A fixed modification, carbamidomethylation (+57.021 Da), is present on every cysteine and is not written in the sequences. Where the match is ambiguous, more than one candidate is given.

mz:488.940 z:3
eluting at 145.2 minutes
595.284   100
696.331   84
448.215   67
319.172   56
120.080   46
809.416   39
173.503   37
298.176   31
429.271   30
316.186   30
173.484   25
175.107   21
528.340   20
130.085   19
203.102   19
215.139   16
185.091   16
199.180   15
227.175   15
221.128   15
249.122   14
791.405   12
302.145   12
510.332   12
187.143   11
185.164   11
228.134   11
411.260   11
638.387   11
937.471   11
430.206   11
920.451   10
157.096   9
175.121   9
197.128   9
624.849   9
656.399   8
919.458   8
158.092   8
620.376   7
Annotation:
ion	m/z
y1	175.121
y3	319.172
y4	448.215
y5	595.284
y6	696.331
y7	809.416
y8	937.471
b2	203.102
b3	316.186
b4	429.271
b5	528.340
b6	656.399
y1-NH3	158.092
y3-NH3	302.145
y4-H2O	430.206
y7-H2O	791.405
y8-H2O	919.458
y8-NH3	920.451
b2-H2O	185.091
b3-H2O	298.176
b4-H2O	411.260
b5-H2O	510.332
b6-H2O	638.387
a2	175.107
int TL-CO	187.143
int TL-H2O	197.128
int LL-CO	199.180
int TL	215.139
int TF-CO	221.128
int LL	227.175
int VQ	228.134
int TF	249.122
imm F	120.080
First choice: TTLLVQLTFEGSR
Chance of being right: 99%
Formula: C65H109N17O21
Monoisotopic mass: 1463.7984 Da
Intensity explained: 87%
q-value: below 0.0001
Source protein: Nitric oxide synthase, inducible (Nos2, P29477)
Organism: Mus musculus
Precursor neutral mass: 1463.798 Da
Order not fixed by the main ion series: G11-S12

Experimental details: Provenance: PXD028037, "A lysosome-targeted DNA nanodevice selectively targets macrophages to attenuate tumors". The biological source of the sample is Mus musculus. Enzyme used for proteolysis: trypsin. Fragmentation by HCD; spectra measured on Orbitrap Fusion Lumos.